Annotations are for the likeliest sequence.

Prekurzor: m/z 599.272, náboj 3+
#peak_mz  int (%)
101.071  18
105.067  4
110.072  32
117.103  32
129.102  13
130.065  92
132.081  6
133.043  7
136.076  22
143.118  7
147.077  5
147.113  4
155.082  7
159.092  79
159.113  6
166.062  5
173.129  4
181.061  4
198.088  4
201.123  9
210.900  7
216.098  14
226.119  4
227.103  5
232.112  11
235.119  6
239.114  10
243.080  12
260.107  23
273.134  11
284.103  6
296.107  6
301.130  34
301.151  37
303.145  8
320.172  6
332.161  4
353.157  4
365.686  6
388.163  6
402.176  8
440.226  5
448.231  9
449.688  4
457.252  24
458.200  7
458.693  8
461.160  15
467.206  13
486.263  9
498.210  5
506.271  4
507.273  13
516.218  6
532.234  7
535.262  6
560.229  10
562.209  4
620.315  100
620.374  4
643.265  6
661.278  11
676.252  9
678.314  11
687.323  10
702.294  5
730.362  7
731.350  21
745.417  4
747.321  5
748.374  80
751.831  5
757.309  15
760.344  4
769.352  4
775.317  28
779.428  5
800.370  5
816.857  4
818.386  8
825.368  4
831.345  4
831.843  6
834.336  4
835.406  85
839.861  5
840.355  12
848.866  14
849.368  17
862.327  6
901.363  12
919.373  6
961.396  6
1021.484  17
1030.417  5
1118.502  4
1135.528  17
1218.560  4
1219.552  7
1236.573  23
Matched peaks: 620.315 y6, 835.406 y8, 748.374 y7, 159.092 immonium W, 301.151 y4, 301.130 internal YH, 110.072 immonium H, 775.317 b6, 457.252 y5, 260.107 b2, 1236.573 y11, 136.076 immonium Y, 731.350 y7-NH3, 101.071 immonium Q, 1135.528 y10, 849.368 y14²⁺ isotope, 1021.484 y9, 757.309 b6-H2O, 461.160 internal C(cam)YH, 848.866 y14²⁺, 216.098 internal TN, 840.355 y14-NH3²⁺, 232.112 a2, 661.278 b5, 273.134 internal YH-CO, 678.314 y12-H2O²⁺, 560.229 b4, 239.114 internal HT, 687.323 y12²⁺, 448.231 internal QYR, 402.176 internal YHT, 818.386 y8-NH3, 155.082 internal PG, 133.043 immonium C(cam), 1219.552 y11-NH3, 532.234 a4, 535.262 internal SQYR, 320.172 internal YR, 643.265 b5-H2O, 516.218 internal YHTN, 961.396 b7, 388.163 b6²⁺, 147.077 y2, 1030.417 b8-H2O, 747.321 a6, 440.226 y5-NH3, 839.861 y14-H2O²⁺, 1118.502 y10-NH3, 1218.560 y11-H2O, 825.368 b13²⁺, 353.157 internal HTN, 562.209 internal C(cam)YHT, 760.344 y13-NH3²⁺, 198.088 internal TN-H2O, 816.857 b13-NH3²⁺, 226.119 internal PGA
Best hit: VC(cam)YHTNWSQYRPGAG [99%]
PTMs: carbamidomethylation on C2; Calculated mass: 1794.7896 Da; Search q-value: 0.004; Termini: one end was not made by the enzyme

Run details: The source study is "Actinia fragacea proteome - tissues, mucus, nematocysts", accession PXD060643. Taxonomy: Actinia fragacea. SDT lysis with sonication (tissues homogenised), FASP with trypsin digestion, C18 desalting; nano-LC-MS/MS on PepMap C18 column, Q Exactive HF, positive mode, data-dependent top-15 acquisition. Sample details: extract: SDT buffer protein extract, trypsin digest. The protease used was trypsin. Fragmentation: HCD; instrument: Q Exactive HF.